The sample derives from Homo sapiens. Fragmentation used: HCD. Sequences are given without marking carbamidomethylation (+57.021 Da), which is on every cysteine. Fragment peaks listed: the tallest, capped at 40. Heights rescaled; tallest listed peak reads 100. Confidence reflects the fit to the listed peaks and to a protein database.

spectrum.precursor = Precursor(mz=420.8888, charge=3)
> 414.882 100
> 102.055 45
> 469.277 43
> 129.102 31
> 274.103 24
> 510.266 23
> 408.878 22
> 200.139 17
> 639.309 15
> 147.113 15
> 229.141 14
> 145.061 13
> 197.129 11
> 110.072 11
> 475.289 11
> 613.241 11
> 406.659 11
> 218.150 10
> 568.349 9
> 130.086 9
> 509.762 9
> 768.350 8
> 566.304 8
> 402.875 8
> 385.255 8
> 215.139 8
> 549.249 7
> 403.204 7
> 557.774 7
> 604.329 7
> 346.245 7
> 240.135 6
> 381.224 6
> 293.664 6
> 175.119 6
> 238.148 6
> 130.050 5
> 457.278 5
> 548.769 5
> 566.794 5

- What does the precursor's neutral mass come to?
  Result 1259.645 Da; calc: (m/z − 1.00728) × 3.

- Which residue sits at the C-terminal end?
  Lysine [K].

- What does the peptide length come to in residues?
  10 residues long.

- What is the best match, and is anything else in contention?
  ELREEEEKAK
ID confidence: confident, 99%

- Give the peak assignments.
  102.06: a1 | 129.10: y1-H2O | 130.09: y1-NH3 | 147.11: y1 | 200.14: y2-H2O | 215.14: a2 | 218.15: y2 | 229.14: y4-H2O(2+) | 238.15: y4(2+) | 293.66: y5-H2O(2+) | 346.25: y3 | 381.22: b3-H2O | 414.88: precursor-H2O(3+) | 457.28: y4-H2O | 475.29: y4 | 509.76: y8(2+) | 510.27: b4-H2O | 548.77: b9-H2O(2+) | 557.77: b9(2+) | 566.30: y9(2+) | 604.33: y5 | 639.31: b5-H2O | 768.35: b6-H2O

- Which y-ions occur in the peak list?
  y1, y2, y3, y4, y5, y8 and y9.